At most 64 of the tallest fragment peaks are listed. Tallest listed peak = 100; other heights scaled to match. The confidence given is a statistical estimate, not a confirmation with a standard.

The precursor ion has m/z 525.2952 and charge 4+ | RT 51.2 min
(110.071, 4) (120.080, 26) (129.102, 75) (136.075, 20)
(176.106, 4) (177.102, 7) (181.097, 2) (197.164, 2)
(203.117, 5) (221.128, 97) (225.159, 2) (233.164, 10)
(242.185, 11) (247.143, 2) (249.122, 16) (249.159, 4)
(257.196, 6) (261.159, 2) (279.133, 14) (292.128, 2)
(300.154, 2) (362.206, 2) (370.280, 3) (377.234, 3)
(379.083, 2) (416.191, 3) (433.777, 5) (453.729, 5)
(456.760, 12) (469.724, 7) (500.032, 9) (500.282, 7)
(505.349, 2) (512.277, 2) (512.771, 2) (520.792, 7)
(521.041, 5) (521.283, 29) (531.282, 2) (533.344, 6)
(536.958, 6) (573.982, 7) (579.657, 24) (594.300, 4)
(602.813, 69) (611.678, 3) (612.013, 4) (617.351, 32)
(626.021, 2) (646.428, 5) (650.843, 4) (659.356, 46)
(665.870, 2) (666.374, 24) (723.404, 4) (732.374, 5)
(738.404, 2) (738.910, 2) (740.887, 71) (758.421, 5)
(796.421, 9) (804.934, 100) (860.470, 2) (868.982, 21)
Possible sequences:
1) TFLKKYLYEIARRHPY - almost certain, 99%
PTMs: none | Calculated monoisotopic mass: 2097.1524 Da | Explained intensity: 80% | Bond coverage: 11 of 15 | Protein's organism: Homo sapiens | Residues whose order the peaks leave open: I10-R13, P15-Y16
Peaks accounted for:
279.133: y2
416.191: y3
456.760: y7²⁺
521.283: y8²⁺
602.813: y9²⁺
659.356: y10²⁺
740.887: y11²⁺
804.934: y12²⁺
536.958: y12³⁺
868.982: y13²⁺
579.657: y13³⁺
617.351: y14³⁺
666.374: y15³⁺
500.032: y15⁴⁺
249.122: b2
362.206: b3
261.159: b6³⁺
512.277: y8-H2O²⁺
512.771: y8-NH3²⁺
594.300: y9-NH3²⁺
650.843: y10-NH3²⁺
732.374: y11-NH3²⁺
796.421: y12-NH3²⁺
860.470: y13-NH3²⁺
221.128: a2
520.792: precursor-H2O⁴⁺
521.041: precursor-NH3⁴⁺
242.185: int(LK)
257.196: int(KK)
370.280: int(LKK)
533.344: int(LKKY)
110.071: imm H
120.080: imm F
136.075: imm Y
500.282: y15⁴⁺ isotope

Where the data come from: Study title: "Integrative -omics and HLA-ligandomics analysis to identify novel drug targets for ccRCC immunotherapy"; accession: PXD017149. The sample was taken from Homo sapiens. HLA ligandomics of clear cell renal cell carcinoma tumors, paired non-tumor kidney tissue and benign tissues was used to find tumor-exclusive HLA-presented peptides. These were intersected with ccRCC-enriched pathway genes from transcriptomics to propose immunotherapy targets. The sample: material: tumor tissue; clinical group: clear cell renal cell carcinoma; extract: HLA class II peptides (Tü39 and L243 immunoprecipitation). Digestion enzyme: none used. The instrument was LTQ Orbitrap, and the fragmentation method was HCD.